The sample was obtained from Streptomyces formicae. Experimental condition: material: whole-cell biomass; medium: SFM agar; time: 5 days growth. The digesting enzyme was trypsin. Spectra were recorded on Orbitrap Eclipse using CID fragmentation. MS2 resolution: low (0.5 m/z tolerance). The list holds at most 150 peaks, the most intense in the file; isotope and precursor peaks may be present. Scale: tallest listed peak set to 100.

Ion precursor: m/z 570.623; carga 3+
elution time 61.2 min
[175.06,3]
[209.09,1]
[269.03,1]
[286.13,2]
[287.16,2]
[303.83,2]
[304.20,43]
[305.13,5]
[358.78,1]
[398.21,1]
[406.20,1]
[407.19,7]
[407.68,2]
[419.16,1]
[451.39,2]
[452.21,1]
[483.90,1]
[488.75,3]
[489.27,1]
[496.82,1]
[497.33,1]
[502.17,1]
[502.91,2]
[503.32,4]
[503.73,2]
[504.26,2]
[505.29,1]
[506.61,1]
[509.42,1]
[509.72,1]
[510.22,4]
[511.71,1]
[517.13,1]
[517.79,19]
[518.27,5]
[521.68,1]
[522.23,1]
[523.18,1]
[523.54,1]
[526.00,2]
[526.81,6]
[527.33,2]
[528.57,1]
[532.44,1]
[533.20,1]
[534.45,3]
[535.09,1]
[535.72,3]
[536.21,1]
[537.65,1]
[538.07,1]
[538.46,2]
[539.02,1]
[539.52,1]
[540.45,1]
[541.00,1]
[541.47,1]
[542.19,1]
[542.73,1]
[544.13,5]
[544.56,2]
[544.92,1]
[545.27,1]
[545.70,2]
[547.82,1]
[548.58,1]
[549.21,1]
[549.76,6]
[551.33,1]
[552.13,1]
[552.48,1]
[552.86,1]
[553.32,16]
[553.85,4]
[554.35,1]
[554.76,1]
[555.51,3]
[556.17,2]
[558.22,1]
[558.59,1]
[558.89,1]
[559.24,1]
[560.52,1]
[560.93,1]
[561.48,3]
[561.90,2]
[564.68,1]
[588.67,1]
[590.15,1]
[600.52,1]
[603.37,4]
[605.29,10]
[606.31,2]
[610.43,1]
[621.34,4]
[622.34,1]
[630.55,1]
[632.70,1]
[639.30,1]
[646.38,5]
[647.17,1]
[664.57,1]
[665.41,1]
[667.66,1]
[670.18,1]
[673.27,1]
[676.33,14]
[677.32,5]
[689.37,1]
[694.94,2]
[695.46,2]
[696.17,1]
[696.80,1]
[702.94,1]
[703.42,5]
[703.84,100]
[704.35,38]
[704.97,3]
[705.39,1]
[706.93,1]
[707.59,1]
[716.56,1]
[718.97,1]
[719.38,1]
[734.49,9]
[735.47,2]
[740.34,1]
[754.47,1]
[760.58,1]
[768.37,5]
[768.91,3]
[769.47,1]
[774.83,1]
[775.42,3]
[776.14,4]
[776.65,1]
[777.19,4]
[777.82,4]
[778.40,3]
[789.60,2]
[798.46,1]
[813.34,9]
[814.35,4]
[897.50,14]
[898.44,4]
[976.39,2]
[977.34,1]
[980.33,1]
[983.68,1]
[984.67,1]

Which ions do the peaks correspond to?
| m/z | ion |
|---|---|
| 175.06 | y1 |
| 304.20 | y2 |
| 605.29 | y4 |
| 676.33 | y5 |
| 813.34 | y6 |
| 407.19 | y6^2+ |
| 976.39 | y7 |
| 488.75 | y7^2+ |
| 534.45 | b3 |
| 621.34 | b4 |
| 734.49 | b5 |
| 897.50 | b6 |
| 517.79 | b7^2+ |
| 553.32 | b8^2+ |
| 646.38 | b9^2+ |
| 703.84 | b10^2+ |
| 768.37 | b11^2+ |
| 603.37 | b4-H2O |
| 606.31 | y4 iso1 |
| 622.34 | b4 iso1 |
| 677.32 | y5 iso1 |
| 735.47 | b5 iso1 |
| 814.35 | y6 iso1 |
| 898.44 | b6 iso1 |
| 977.34 | y7 iso1 |

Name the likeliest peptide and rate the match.
- (+304.21)-TGASLYHAWDER - near certain

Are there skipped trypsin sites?
It has none.

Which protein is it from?
N,N-dimethylformamidase beta subunit-like C-terminal domain-containing protein (KY5_3903c, A0A291QB33), residues 211 to 222.

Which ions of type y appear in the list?
y1, y2, y4, y5, y6 and y7.